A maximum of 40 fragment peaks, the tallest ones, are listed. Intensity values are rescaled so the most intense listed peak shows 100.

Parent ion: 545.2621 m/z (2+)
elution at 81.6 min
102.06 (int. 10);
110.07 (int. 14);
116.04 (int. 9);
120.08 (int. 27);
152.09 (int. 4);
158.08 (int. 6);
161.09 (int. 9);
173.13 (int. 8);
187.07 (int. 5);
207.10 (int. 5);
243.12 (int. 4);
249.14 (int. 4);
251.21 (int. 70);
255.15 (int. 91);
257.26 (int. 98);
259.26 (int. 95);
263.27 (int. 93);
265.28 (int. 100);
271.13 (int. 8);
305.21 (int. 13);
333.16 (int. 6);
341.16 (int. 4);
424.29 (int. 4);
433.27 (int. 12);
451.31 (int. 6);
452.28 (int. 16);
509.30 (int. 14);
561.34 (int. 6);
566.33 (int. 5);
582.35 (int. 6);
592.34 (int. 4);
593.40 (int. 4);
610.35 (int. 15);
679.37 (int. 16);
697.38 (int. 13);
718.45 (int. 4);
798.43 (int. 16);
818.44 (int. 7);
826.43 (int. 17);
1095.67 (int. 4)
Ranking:
* [TMTpro]-FGTSEMN, probability 65%
* something unlisted, probability 35%
Observed mass: 1088.510 Da
Annotation: imm(F) 120.08, b5 826.43, b4-H2O 679.37, b1 452.28, a5 798.43, b3 610.35, b2 509.30, b4 697.38, imm(E) 102.06, a3 582.35, b3-H2O 592.34, a1 424.29

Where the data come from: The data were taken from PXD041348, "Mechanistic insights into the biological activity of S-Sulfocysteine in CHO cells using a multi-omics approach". Derived from Cricetulus griseus. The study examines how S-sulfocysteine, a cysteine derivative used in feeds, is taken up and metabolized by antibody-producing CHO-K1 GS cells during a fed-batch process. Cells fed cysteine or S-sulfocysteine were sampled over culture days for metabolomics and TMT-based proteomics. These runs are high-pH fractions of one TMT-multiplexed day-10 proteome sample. Recorded for this sample: run type: fraction series; strain: CHO-K1 GS; material: cells; extract: tryptic peptides, high pH reversed-phase fraction; fraction: fraction 2. The proteins had been digested by trypsin. The data come from timsTOF Pro.